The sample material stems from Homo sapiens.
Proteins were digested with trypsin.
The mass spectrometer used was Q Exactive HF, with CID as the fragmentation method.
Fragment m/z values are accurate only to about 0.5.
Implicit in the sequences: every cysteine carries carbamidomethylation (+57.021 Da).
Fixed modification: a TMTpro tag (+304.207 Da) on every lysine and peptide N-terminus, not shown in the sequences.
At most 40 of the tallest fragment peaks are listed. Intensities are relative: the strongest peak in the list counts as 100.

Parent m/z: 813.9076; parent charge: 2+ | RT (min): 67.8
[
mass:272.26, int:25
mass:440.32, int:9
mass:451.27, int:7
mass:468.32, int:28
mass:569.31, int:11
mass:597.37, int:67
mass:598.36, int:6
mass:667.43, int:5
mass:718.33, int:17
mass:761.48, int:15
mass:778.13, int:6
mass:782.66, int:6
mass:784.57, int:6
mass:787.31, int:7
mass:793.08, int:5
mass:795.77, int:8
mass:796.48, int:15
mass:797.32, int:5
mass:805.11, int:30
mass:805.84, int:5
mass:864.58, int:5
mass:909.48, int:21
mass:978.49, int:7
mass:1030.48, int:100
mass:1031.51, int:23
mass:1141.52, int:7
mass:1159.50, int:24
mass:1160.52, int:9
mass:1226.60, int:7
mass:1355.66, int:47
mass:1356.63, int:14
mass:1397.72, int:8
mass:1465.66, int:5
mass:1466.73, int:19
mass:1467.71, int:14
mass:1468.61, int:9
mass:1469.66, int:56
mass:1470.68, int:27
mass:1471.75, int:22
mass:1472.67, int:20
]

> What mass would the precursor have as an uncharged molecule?
The neutral mass is 1625.801 Da, from (m/z − 1.00728) × 2.

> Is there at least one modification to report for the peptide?
No, none to report.

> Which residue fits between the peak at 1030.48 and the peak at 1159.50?
Observed 129.02, residue mass 129.04, matched to glutamate (E).

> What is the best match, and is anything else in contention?
YEPQSPGYEPR (confidence 0.99)

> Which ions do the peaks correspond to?
* 1030.48 = y9
* 597.37 = b2
* 1355.66 = b9
* 805.11 = precursor-H2O^2
* 468.32 = b1
* 272.26 = y2
* 1159.50 = y10
* 1031.51 = y9 isotope
* 909.48 = b5
* 718.33 = y6
* 1356.63 = b9 isotope
* 569.31 = a2
* 1160.52 = y10 isotope
* 440.32 = a1
* 787.31 = y7-H2O
* 978.49 = a6
* 1226.60 = b8
* 1141.52 = y10-H2O
* 598.36 = b2 isotope

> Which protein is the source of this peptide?
Zinc finger protein 768 (ZNF768, Q9H5H4), residues 121 to 131.